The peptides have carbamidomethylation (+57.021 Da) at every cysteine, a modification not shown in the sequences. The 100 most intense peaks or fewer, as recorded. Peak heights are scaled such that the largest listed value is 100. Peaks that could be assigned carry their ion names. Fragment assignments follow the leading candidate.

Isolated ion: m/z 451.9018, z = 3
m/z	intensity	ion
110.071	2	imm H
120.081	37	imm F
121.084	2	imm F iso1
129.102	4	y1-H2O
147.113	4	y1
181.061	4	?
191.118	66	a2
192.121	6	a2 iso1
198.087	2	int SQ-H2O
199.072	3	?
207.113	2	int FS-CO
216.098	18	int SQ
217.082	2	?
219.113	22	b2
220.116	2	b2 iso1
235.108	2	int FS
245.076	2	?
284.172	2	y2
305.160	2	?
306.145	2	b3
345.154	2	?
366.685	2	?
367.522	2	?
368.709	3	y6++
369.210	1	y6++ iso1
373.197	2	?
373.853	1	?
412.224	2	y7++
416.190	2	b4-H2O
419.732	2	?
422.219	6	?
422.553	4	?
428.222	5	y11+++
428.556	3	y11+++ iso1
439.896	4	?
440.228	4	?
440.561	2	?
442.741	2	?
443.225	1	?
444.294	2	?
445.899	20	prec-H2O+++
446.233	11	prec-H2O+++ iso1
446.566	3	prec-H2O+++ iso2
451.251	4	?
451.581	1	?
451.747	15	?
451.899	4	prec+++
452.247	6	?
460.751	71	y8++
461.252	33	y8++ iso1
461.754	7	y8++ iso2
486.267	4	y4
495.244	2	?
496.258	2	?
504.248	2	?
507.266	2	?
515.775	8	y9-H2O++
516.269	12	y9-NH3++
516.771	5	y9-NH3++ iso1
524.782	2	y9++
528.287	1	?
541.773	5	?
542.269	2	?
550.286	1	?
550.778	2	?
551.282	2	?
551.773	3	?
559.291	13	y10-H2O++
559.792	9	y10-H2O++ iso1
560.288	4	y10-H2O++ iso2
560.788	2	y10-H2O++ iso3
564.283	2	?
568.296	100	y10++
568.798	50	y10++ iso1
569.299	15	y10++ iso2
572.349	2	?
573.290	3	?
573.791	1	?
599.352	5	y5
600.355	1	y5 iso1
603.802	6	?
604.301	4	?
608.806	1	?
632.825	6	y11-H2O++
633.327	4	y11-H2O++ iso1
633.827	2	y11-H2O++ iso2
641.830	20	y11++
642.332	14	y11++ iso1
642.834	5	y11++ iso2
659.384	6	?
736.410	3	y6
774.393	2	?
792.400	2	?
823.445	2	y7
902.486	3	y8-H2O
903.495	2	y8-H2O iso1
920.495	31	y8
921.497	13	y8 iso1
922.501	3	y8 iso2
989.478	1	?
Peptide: AFSQPSHLTTHK - very high
Calculated mass: 1352.6837 Da; Mass error: -0.1 ppm; Precursor neutral mass: 1352.684 Da; Residues whose order the peaks leave open: none

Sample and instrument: The sample: run type: standard. Fragmentation type: HCD. Origin: chemical peptide synthesis.